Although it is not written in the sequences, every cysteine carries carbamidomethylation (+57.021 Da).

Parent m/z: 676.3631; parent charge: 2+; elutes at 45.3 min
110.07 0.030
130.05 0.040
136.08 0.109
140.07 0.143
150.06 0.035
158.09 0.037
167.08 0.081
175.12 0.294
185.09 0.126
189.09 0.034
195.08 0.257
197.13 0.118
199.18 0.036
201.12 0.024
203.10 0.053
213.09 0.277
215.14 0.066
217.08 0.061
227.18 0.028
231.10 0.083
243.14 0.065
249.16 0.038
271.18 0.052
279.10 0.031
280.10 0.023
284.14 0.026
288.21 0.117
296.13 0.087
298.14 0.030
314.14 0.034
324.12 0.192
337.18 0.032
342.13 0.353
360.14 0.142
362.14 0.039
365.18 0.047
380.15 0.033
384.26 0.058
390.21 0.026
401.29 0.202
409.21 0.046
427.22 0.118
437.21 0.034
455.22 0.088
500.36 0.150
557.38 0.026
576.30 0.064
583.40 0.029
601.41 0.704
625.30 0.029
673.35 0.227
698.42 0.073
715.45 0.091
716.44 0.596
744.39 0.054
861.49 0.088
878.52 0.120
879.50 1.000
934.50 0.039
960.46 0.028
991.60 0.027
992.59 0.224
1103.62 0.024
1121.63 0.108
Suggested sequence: ETEIYN[Deamidated]TVLLR (confidence 99%)
Backbone bonds with an ion: 9 of 10
Interpreted peaks: 175.12 is y1, 288.21 is y2, 401.29 is y3, 500.36 is y4, 601.41 is y5, 716.44 is y6, 879.50 is y7, 992.59 is y8, 1121.63 is y9, 231.10 is b2, 360.14 is b3, 158.09 is y1-17, 271.18 is y2-17, 384.26 is y3-17, 583.40 is y5-18, 698.42 is y6-18, 861.49 is y7-18, 1103.62 is y9-18, 213.09 is b2-18, 342.13 is b3-18, 455.22 is b4-18, 203.10 is a2, 189.09 is internal-N[Deamidated]T-28, 199.18 is internal-LL-28, 201.12 is internal-TV, 215.14 is internal-EI-28, 217.08 is internal-N[Deamidated]T, 227.18 is internal-LL, 243.14 is internal-EI, 279.10 is internal-YN[Deamidated], 362.14 is internal-YN[Deamidated]T-18, 380.15 is internal-YN[Deamidated]T, 136.08 is Imm-Y

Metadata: Biological source: Homo sapiens. Digestion of the proteins employed trypsin. The method of fragmentation was HCD.